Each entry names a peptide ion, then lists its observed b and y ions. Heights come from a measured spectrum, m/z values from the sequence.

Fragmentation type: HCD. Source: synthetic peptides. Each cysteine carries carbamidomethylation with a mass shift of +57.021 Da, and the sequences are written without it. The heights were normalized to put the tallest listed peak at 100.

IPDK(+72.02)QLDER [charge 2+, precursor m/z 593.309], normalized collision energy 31
<pre>
536.77   100 (y8++)
304.16   81 (y2)
175.12   47 (y1)
975.47   27 (y7)
1072.53   19 (y8)
860.45   15 (y6)
660.33   15 (y5)
882.46   12 (b7)
532.27   10 (y4)
419.19   9 (y3)
211.14   6 (b2)
654.35   6 (b5)
430.73   4 (y6++)
326.17   2 (b3)
526.29   2 (b4)
488.24   2 (y7++)
384.22   1 (b6++)
1011.50   1 (b8)
</pre>

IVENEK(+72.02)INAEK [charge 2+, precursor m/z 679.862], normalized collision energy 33
<pre>
1146.56   100 (y9)
461.24   52 (y4)
213.16   50 (b2)
1017.52   47 (y8)
574.32   39 (y5)
774.44   33 (y6)
1245.63   20 (y10)
903.48   20 (y7)
347.19   13 (y3)
147.11   10 (y1)
276.16   8 (y2)
342.20   6 (b3)
585.29   5 (b5)
785.40   4 (b6)
509.26   2 (y8++)
456.25   2 (b4)
623.32   1 (y10++)
452.24   1 (y7++)
387.72   1 (y6++)
573.79   1 (y9++)
</pre>

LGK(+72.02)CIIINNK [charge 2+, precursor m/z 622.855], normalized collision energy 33
<pre>
371.23   100 (b3)
375.20   97 (y3)
488.28   87 (y4)
601.37   83 (y5)
714.45   60 (y6)
147.11   41 (y1)
261.16   40 (y2)
531.26   19 (b4)
566.31   15 (y9++)
1131.62   14 (y9)
171.11   13 (b2)
644.34   12 (b5)
</pre>

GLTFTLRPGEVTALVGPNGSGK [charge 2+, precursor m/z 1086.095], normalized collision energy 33
<pre>
348.19   100 (y4)
1555.88   72 (b15)
1612.91   39 (b16)
1456.82   35 (b14)
291.17   30 (y3)
789.46   28 (b7)
1343.73   26 (b13)
204.13   20 (y2)
1072.58   16 (b10)
147.11   11 (y1)
1272.69   9 (b12)
171.11   8 (b2)
1171.65   7 (b11)
672.37   4 (b13++)
</pre>

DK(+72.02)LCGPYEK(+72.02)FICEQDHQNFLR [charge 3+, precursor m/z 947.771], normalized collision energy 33
<pre>
316.15   100 (b2)
429.23   35 (b3)
814.43   33 (y6)
175.12   29 (y1)
1057.52   25 (y8)
929.46   21 (y7)
1186.56   19 (y9)
549.31   14 (y4)
1127.02   12 (y17++)
677.37   10 (y5)
288.20   9 (y2)
435.27   6 (y3)
</pre>

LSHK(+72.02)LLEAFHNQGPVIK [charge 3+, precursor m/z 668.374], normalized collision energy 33
<pre>
147.11   100 (y1)
338.18   76 (b3)
755.44   71 (y7)
260.20   58 (y2)
774.40   55 (b13++)
538.30   50 (b4)
892.50   45 (y8)
446.75   42 (y8++)
651.38   41 (b5)
893.51   38 (b7)
833.47   31 (y14++)
447.26   29 (b7++)
1111.61   29 (b9)
964.55   29 (b8)
733.41   27 (y13++)
513.34   25 (y5)
676.87   22 (y12++)
872.46   20 (b15++)
520.29   19 (y9++)
1039.57   15 (y9)
456.32   15 (y4)
555.81   15 (y10++)
1239.65   14 (y11)
764.47   14 (b6)
1110.61   13 (y10)
201.12   13 (b2)
641.40   12 (y6)
822.93   12 (b14++)
745.89   11 (b12++)
902.00   11 (y15++)
620.33   9 (y11++)
681.86   8 (b11++)
624.84   8 (b10++)
556.31   7 (b9++)
1352.73   7 (y12)
1362.72   6 (b11)
</pre>

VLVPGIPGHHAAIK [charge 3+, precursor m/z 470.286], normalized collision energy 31
<pre>
213.16   100 (b2)
830.46   50 (y8)
549.31   43 (y11++)
415.74   40 (y8++)
147.11   28 (y1)
367.21   9 (y7++)
312.23   8 (b3)
598.85   7 (y12++)
1000.57   5 (y10)
260.20   5 (y2)
676.39   5 (y6)
733.41   5 (y7)
402.27   3 (y4)
1097.62   3 (y11)
338.70   3 (y6++)
943.55   2 (y9)
331.23   2 (y3)
500.79   2 (y10++)
539.33   1 (y5)
539.81   1 (b11++)
575.33   1 (b12++)
435.76   1 (b9++)
166.12   1 (y3++)
</pre>